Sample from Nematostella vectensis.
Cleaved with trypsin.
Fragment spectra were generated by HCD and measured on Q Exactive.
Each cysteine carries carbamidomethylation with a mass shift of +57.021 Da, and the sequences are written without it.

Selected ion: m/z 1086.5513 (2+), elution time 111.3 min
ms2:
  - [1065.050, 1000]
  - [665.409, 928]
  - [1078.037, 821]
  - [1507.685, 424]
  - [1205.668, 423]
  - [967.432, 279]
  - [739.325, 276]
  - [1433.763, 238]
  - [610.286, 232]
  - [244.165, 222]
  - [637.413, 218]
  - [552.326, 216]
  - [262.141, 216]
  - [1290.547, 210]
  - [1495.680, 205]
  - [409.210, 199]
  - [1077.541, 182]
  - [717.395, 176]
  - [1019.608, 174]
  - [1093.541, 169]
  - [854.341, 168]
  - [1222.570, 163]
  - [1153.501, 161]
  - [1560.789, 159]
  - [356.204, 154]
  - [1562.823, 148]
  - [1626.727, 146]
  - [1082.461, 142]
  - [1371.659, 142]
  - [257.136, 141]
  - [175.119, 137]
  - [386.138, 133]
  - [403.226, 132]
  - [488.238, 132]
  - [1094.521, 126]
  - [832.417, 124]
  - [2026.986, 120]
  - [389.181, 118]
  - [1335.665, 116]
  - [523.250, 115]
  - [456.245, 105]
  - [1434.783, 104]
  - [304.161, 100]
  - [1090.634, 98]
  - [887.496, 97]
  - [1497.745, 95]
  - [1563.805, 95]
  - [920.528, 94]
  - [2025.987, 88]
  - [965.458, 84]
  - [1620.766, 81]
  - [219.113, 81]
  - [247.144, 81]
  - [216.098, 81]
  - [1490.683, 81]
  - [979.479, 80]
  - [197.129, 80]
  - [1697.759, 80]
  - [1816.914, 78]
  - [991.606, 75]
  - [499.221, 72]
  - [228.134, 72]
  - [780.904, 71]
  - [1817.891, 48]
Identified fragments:
197.129	VP internal
257.136	b2
262.141	y2
356.204	b3
409.210	y3
523.250	y4
552.326	b5
610.286	y5
637.413	a6
665.409	b6
717.395	b14^2
739.325	y6
854.341	y7
920.528	b9
967.432	y8
991.606	a10
1019.608	b10
1077.541	parent-H2O^2
1078.037	parent-NH3^2
1082.461	y9
1090.634	b11
1153.501	y10
1205.668	b12
1433.763	b14
1490.683	y14-NH3
1507.685	y14
1562.823	b15
1620.766	y15
1816.914	y17
2025.987	b19
2026.986	b19 M+1
Best match: (+43.01)-GRVPVIPSAVADLDESNFDK
Estimated probability: 80%
Other candidates: none in contention
Measured neutral mass: 2171.088 Da